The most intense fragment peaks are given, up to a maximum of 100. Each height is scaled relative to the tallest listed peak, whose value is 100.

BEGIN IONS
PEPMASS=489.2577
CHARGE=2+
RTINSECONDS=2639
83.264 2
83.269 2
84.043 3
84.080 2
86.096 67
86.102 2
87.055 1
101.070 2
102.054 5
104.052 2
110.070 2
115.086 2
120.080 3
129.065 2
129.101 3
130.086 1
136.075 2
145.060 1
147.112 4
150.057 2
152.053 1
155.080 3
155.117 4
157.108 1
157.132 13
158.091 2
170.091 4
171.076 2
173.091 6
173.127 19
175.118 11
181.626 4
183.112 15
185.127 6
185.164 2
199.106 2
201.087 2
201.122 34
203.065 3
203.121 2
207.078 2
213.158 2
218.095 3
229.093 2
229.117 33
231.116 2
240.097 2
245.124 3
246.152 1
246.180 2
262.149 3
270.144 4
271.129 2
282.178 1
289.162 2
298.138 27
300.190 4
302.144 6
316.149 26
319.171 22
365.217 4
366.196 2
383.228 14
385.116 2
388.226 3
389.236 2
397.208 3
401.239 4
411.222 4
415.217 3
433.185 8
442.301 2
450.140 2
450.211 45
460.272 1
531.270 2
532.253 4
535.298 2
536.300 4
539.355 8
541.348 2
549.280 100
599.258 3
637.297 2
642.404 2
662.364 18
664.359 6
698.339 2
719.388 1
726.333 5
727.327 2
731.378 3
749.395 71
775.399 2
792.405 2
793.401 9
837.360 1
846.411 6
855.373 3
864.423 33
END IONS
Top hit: LDSIVMGSR
ID confidence: 99%
Mods: none
Chemical formula: C40H72N12O14S
Precursor error: -0.3 ppm
Matched intensity: 70%
Cleavages seen: 8 of 8
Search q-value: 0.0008
Protein: (thale cress) hypothetical protein (AXX17_At3g48390, A0A384LEC5)
Protein positions: 120-128
Stretches of unproven order: none
Fragment matches: 549.280: y5; 749.395: y7; 86.096: Imm-L/I; 450.211: y4; 201.122: a2; 229.117: b2; 864.423: y8; 298.138: b3-H2O; 316.149: b3; 319.171: y3; 662.364: y6; 175.118: y1; 433.185: y4-NH3; 846.411: y8-H2O; 302.144: y3-NH3; 300.190: int SIV; 411.222: b4-H2O; 532.253: y5-NH3; 415.217: int DSIV; 203.065: int DS; 245.124: y2-NH3; 731.378: y7-H2O; 262.149: y2; 104.052: Imm-M; 158.091: y1-NH3; 366.196: y7-H2O^2; 203.121: int VM-CO; 213.158: int IV; 185.164: int IV-CO; 231.116: int VM; 531.270: y5-H2O; 282.178: int SIV-H2O; 145.060: int GS; 157.108: y1-H2O

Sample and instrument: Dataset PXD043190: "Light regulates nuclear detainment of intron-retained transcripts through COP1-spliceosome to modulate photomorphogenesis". Organism: Arabidopsis thaliana. Recorded for this sample: genotype: DCS2 overexpression (YFP tag); treatment: immunoprecipitation bait DCS2 (YFP tag). Digested with trypsin. Acquisition details: instrument Orbitrap Fusion, fragmentation HCD.